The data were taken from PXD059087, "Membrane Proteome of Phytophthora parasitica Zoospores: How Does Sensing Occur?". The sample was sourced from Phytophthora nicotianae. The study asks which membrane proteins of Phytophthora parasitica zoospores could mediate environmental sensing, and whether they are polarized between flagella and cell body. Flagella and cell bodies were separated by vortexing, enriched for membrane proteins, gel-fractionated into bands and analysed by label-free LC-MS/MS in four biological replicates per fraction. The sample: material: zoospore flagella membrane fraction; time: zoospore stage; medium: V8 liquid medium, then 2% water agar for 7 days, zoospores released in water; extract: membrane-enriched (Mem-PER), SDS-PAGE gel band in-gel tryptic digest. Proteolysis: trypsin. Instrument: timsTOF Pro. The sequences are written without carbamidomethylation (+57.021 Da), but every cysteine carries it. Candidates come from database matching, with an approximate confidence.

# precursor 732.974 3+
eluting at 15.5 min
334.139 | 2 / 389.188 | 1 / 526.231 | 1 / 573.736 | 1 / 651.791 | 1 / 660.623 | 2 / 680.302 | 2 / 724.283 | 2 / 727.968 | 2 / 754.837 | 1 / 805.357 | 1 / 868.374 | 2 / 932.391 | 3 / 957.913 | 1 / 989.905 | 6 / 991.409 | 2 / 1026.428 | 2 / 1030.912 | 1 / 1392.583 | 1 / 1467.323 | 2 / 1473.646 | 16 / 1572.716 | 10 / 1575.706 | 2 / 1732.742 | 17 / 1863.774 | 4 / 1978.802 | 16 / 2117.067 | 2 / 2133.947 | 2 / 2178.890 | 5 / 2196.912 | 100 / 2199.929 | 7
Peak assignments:
y6 805.357
y9 2+ 573.736
y10 2+ 651.791
y11 2+ 680.302
y12 1473.646
y13 1572.716
y14 1732.742
y15 1863.774
y15 2+ 932.391
y16 1978.802
y16 2+ 989.905
b3 334.139
b6 724.283
b9 2+ 526.231
b12 1392.583
y16-CH4SO 2+ 957.913
parent 2196.912
Potential peptides: {"FADMCVNGRPEDQPEEM[Oxidation]R": "99%"}
Modifications: oxidation on M17; Chemical formula: C88H137N27O33S3; Calculated mass: 2195.9034 Da; Intensity explained: 85%; Bond coverage: 9 of 17